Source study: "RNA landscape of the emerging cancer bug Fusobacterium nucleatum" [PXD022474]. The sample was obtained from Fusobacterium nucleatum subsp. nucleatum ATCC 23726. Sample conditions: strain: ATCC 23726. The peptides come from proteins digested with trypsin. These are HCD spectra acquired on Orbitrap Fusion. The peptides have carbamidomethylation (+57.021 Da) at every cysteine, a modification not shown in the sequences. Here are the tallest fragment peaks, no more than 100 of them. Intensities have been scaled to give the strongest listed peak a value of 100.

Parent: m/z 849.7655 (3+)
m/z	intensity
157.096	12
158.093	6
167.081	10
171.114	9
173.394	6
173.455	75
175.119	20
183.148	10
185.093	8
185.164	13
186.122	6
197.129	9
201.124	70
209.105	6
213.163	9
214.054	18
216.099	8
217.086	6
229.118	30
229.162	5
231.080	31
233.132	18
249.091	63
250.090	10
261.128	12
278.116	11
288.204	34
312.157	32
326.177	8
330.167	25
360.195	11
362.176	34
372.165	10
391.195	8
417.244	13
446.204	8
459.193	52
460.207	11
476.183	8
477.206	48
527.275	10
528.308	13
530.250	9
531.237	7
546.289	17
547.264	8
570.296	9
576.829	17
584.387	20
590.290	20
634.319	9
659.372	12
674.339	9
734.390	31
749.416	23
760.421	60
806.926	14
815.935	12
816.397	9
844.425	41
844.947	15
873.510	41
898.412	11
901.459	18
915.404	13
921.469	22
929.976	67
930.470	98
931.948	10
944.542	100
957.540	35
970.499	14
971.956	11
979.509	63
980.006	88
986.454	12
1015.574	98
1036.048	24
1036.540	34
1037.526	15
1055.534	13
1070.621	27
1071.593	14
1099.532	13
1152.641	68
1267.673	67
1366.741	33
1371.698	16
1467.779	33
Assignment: DITM[Oxidation]IVGNGYTVDHAAITLEELR
Probability correct: 0.99
Modified residues: oxidation on M4
Share of listed intensity explained: 74%
Cleavages seen: 21 of 22
Protein's organism: Fusobacterium nucleatum
Observed mass: 2546.275 Da
Ion assignments: 944.542 -> y8; 1015.574 -> y9; 930.470 -> y17^2 iso1; 980.006 -> y18^2 iso1; 201.124 -> a2; 1152.641 -> y10; 929.976 -> y17^2; 1267.673 -> y11; 249.091 -> internal TM[Oxidation]; 979.509 -> y18^2; 760.421 -> y6; 459.193 -> b4-H2O; 477.206 -> b4; 844.425 -> y15^2; 873.510 -> y7; 362.176 -> internal ITM[Oxidation]; 1036.540 -> y19^2 iso1; 288.204 -> y2; 1366.741 -> y12; 1467.779 -> y13; 312.157 -> b3-H2O; 231.080 -> internal TM[Oxidation]-H2O; 734.390 -> y13^2; 229.118 -> b2; 330.167 -> b3; 1036.048 -> y19^2; 921.469 -> y17-NH3^2; 590.290 -> b5; 175.119 -> y1; 233.132 -> internal M[Oxidation]I-CO; 901.459 -> y16^2; 576.829 -> y10^2; 546.289 -> y4; 806.926 -> y14-H2O^2; 970.499 -> y18-H2O^2; 185.164 -> internal IV-CO; 417.244 -> y3; 815.935 -> y14^2; 659.372 -> y5; 261.128 -> internal M[Oxidation]I; 157.096 -> internal VG; 360.195 -> internal M[Oxidation]IV; 213.163 -> internal IV; 209.105 -> internal HA; 158.093 -> y1-NH3